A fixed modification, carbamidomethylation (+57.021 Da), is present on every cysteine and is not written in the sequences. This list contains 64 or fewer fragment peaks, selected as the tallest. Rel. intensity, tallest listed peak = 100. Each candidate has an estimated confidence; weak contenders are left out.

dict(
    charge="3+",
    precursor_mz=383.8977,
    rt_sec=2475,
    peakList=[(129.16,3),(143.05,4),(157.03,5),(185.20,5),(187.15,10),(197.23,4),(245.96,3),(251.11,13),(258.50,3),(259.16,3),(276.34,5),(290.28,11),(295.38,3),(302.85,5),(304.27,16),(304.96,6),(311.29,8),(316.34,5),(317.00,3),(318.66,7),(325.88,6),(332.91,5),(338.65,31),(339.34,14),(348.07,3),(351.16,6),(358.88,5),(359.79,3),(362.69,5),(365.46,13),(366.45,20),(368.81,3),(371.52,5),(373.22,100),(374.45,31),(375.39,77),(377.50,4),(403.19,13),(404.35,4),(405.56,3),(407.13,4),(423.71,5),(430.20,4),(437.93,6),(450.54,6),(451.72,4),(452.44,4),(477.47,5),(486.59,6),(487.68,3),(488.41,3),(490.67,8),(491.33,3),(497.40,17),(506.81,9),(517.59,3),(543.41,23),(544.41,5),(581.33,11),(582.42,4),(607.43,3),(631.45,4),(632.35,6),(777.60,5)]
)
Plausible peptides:
1. HLKEVGLPTR 99%
Calculated monoisotopic mass: 1148.6666 Da
Error: +4.1 ppm
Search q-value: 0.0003
From protein: 3-dehydroquinate synthase (aroB, A0A8I2GNQ1)
Measured neutral mass: 1148.671 Da
Residues the ladder does not order: K3-V5, G6-L7, T9-R10
Fragment matches: 373.22 is y3+ | 338.65 is y9+++ | 543.41 is y5+ | 304.27 is b5++ | 251.11 is b2+ | 187.15 is y3++ | 506.81 is y9++ | 777.60 is b7+ | 544.41 is y5+ isotope | 276.34 is y2+ | 607.43 is b5+

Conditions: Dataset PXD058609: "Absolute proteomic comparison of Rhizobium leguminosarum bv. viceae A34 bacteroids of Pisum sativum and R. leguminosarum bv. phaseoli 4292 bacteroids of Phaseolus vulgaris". Experimental condition: material: root nodule bacteroids. Proteins were cut into peptides with trypsin. MS instrument: LTQ Orbitrap | fragmentation: CID. Low-resolution MS/MS; allow 0.5 m/z on fragment masses.